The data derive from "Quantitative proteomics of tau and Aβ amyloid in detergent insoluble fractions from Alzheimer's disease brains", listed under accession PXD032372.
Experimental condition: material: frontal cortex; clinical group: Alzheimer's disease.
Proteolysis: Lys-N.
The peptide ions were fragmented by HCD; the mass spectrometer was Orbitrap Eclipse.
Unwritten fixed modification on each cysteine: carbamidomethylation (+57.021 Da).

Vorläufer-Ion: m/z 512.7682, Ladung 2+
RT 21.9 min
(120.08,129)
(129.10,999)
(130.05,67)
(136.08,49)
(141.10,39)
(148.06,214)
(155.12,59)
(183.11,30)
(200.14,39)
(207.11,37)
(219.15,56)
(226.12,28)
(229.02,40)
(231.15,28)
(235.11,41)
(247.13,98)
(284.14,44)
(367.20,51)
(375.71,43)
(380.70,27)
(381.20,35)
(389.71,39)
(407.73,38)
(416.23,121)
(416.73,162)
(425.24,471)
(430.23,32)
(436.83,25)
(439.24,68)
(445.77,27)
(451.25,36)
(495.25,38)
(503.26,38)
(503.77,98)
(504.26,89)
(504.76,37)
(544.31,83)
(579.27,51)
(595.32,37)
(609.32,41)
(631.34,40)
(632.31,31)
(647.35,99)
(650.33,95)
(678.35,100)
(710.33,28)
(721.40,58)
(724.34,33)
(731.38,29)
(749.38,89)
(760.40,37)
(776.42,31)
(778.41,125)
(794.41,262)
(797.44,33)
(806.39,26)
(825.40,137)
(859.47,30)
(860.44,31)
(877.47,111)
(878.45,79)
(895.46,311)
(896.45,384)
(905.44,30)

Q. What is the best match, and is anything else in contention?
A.
1. KATDKSFVE - very high, 99%

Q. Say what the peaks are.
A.
896.45 y8
148.06 y1
825.40 y7
120.08 F immonium
778.41 b7
877.47 b8
503.77 prec-H2O++
247.13 y2
504.26 prec-NH3++
544.31 b5
439.24 b8++
130.05 y1-H2O
609.32 y5
631.34 b6
389.71 b7++
200.14 b2
760.40 b7-H2O
381.20 b7-NH3++
724.34 y6
430.23 b8-H2O++
860.44 b8-NH3
859.47 b8-H2O
183.11 b2-NH3
380.70 b7-H2O++

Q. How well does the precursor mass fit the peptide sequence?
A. The calculated m/z is 512.7691, so the error is -1.8 ppm.

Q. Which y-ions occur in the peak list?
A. y1, y2, y5, y6, y7 and y8.

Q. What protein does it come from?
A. Myosin-11 (MYH11, P35749), residues 543 to 551; it is shared, with other genes numbering 2.

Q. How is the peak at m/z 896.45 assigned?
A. m/z 896.45 represents y8, namely the last 8 residues (ATDKSFVE), charge 1+.